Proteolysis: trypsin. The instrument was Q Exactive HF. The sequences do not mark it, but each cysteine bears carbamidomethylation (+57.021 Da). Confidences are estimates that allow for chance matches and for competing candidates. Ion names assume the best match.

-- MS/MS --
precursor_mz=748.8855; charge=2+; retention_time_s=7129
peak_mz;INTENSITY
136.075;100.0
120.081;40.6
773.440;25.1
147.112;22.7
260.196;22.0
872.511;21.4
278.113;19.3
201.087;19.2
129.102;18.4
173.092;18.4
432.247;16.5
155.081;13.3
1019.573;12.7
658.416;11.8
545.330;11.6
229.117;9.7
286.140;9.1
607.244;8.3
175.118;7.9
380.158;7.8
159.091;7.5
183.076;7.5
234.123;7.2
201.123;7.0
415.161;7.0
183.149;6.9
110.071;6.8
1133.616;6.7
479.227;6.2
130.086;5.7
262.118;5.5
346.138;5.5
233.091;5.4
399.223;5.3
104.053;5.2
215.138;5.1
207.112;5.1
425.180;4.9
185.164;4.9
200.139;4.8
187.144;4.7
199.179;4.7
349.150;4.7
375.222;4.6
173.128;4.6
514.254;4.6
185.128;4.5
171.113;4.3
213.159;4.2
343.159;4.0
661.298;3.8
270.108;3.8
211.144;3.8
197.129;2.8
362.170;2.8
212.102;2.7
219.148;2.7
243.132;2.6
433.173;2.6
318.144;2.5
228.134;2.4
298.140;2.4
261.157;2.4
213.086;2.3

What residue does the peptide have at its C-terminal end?
K, lysine.

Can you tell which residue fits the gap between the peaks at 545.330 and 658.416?
The step is 113.086; leucine or isoleucine (L/I) has residue mass 113.084 and matches it.

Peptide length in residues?
13 residues.

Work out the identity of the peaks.
147.112 [y1], 260.196 [y2], 375.222 [y3], 432.247 [y4], 545.330 [y5], 658.416 [y6], 773.440 [y7], 872.511 [y8], 1019.573 [y9], 1133.616 [y10], 201.087 [b2], 129.102 [y1-H2O], 130.086 [y1-NH3], 183.076 [b2-H2O], 346.138 [b3-H2O], 607.244 [b5-H2O], 173.092 [a2], 171.113 [int(LG)], 201.123 [int(DL-CO)], 229.117 [int(DL)], 234.123 [int(NF-CO)], 262.118 [int(NF)], 278.113 [int(YN)], 286.140 [int(LGD)], 349.150 [int(AYN)], 362.170 [int(FVD)], 399.223 [int(DLLG)], 425.180 [int(YNF)], 120.081 [F immonium], 136.075 [Y immonium]

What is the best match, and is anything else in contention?
EAYNFVDLLGDLK [99%]